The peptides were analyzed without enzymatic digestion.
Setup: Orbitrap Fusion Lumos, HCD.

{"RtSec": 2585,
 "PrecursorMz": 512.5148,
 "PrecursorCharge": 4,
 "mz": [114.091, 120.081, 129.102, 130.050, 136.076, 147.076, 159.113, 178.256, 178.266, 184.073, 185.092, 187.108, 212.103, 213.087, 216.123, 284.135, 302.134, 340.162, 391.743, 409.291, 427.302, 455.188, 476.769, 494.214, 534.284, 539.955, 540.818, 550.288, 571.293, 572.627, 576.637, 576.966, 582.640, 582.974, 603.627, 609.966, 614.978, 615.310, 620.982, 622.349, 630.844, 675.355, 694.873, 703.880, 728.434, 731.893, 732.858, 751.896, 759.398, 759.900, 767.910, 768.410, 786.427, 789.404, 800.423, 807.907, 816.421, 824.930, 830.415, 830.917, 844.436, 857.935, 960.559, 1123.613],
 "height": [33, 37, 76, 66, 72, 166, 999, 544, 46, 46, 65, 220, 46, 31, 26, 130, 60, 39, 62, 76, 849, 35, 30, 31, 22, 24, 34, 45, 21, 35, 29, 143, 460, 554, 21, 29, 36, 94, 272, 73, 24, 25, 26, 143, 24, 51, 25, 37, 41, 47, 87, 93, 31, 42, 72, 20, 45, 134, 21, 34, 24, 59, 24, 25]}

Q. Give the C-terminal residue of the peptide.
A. Q = glutamine.

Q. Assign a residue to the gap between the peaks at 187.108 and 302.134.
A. The observed gap, 115.026, agrees with the residue mass of aspartate (D), 115.027.

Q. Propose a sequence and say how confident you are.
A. SVDPNQYYKIRSQAIHQ, very high, 99%

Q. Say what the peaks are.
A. y1 147.076 | y2 284.135 | y8^2+ 476.769 | y9^2+ 540.818 | y10^2+ 622.349 | y11^2+ 703.880 | y12^2+ 767.910 | y13^2+ 824.930 | y13^3+ 550.288 | y14^3+ 582.640 | y15^3+ 620.982 | b2 187.108 | b3 302.134 | y1-17 130.050 | y11-18^2+ 694.873 | y12-17^2+ 759.398 | y13-17^2+ 816.421 | a2 159.113 | internal-DP-28 185.092 | internal-PN 212.103 | internal-DP 213.087 | internal-PNQ 340.162 | internal-QYY 455.188 | imm. Y 136.076 | y14^3+ iso1 582.974 | y12-17^2+ iso1 759.900 | y12^2+ iso1 768.410